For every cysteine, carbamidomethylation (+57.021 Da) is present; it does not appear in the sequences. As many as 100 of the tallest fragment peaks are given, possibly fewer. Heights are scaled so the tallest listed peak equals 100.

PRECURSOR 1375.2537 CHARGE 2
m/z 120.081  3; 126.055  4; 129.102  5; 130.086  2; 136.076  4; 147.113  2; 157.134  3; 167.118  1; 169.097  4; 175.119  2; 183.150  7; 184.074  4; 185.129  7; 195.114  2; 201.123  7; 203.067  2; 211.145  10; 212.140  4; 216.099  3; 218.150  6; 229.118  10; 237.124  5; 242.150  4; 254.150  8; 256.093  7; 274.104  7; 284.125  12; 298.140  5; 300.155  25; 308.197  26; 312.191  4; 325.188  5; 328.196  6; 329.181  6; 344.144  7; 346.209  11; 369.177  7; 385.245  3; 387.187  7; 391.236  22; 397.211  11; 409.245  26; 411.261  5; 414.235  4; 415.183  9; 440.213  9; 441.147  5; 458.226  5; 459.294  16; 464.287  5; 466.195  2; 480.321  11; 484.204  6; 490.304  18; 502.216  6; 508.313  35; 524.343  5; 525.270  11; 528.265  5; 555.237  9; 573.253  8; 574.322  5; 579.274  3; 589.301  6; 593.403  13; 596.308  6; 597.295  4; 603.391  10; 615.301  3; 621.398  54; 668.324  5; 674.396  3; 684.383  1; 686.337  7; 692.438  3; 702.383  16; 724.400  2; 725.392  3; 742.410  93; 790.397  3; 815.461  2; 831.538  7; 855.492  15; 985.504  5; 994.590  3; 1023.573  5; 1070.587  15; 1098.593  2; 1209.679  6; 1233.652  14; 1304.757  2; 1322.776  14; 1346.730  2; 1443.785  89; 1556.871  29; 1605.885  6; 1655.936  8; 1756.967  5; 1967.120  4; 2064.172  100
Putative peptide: LADLDSAPPLTVLPIYSQLPADLQAK, probability 99%
Calculated monoisotopic mass: 2748.4949 Da
Error: -0.8 ppm
Bonds covered: 19 of 25
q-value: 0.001
Measured neutral mass: 2748.493 Da
Peak labels: 147.113 -> y1+, 218.150 -> y2+, 346.209 -> y3+, 459.294 -> y4+, 574.322 -> y5+, 742.410 -> y7+, 855.492 -> y8+, 1070.587 -> y10+, 1233.652 -> y11+, 1346.730 -> y12+, 1443.785 -> y13+, 1556.871 -> y14+, 1655.936 -> y15+, 1967.120 -> y18+, 2064.172 -> y19+, 185.129 -> b2+, 300.155 -> b3+, 528.265 -> b5+, 615.301 -> b6+, 686.337 -> b7+, 129.102 -> y1-H2O+, 130.086 -> y1-NH3+, 201.123 -> y2-NH3+, 328.196 -> y3-H2O+, 329.181 -> y3-NH3+, 724.400 -> y7-H2O+, 167.118 -> b2-H2O+, 597.295 -> b6-H2O+, 668.324 -> b7-H2O+, 157.134 -> a2+, 169.097 -> internal-AP, 183.150 -> internal-PL-CO, 195.114 -> internal-PP, 203.067 -> internal-DS, 211.145 -> internal-PL, 216.099 -> internal-SQ, 229.118 -> internal-DL, 242.150 -> internal-QL, 256.093 -> internal-DSA-H2O, 274.104 -> internal-DSA, 284.125 -> internal-PAD, 308.197 -> internal-PPL, 312.191 -> internal-PLT, 344.144 -> internal-DLD, 387.187 -> internal-LDSA, 397.211 -> internal-LPAD, 409.245 -> internal-PPLT, 411.261 -> internal-PLTV, 415.183 -> internal-ADLD, 508.313 -> internal-PPLTV, 524.343 -> internal-PLTVL, 525.270 -> internal-PADLQ, 589.301 -> internal-PIYSQ, 596.308 -> internal-PADLQA, 621.398 -> internal-PPLTVL, 702.383 -> internal-PIYSQL, 136.076 -> immonium Y

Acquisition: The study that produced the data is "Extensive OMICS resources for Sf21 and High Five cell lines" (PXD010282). The study covers Spodoptera frugiperda and Trichoplusia ni. The digestion used trypsin. The peak lists were processed by MaxQuant, which moves fragments of known charge to their 1+ m/z.